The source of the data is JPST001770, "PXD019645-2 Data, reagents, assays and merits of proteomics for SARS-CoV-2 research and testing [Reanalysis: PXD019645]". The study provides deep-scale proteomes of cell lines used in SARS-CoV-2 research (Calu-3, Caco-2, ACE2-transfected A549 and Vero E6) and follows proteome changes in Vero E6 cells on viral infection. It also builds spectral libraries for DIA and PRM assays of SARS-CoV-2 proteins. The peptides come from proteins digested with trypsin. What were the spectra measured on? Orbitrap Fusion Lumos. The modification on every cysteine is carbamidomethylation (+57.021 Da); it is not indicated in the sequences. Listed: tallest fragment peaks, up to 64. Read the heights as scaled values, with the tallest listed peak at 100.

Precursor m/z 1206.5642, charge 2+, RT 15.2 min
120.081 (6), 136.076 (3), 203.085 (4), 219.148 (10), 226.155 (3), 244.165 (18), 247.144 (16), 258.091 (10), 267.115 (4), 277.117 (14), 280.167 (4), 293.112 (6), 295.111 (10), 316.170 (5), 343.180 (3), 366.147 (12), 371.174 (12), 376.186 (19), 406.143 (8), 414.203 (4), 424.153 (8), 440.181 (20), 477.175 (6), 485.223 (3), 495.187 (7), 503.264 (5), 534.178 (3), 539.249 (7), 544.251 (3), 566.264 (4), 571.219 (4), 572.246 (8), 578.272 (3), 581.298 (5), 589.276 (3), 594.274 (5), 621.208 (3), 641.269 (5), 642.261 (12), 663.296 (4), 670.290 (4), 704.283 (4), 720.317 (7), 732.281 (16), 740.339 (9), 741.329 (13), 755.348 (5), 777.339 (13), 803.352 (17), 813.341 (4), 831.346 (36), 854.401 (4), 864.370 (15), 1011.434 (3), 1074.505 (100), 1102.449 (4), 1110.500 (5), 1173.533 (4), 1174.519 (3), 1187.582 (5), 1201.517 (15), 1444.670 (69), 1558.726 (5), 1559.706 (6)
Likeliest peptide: VFEYMALNPCIPLSGGCCVPK
ID confidence: secure, 99%
Could also be: none found
Mods: only the fixed ones; Chemical formula: C106H166N26O30S4; Monoisotopic mass: 2411.1146 Da; Error: -0.3 ppm; Backbone bonds with an ion: 15 of 20; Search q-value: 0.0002; Residues whose order the peaks leave open: V1-F2, P9-C10, P12-L13, C18-V19, P20-K21
Peak labels:
mz,ion
120.08,Imm-F
136.08,Imm-Y
203.09,int(MA)
219.15,a2
226.16,y2-H2O
244.17,y2
247.14,b2
258.09,int(PC)
267.12,int(YM-CO)
277.12,int(FE)
293.11,int(EY)
295.11,int(YM)
316.17,int(MAL)
366.15,int(YMA)
371.17,int(PCI)
376.19,b3
406.14,int(EYM-H2O)
424.15,int(EYM)
440.18,int(FEY)
495.19,int(EYMA)
503.26,y4
539.25,b4
571.22,int(FEYM)
572.25,int(PLSGGC)
663.30,y5
670.29,b5
720.32,y6
741.33,b6
777.34,y7
854.40,b7
864.37,y8
1074.51,y10
1187.58,y11
1444.67,y13
1558.73,y14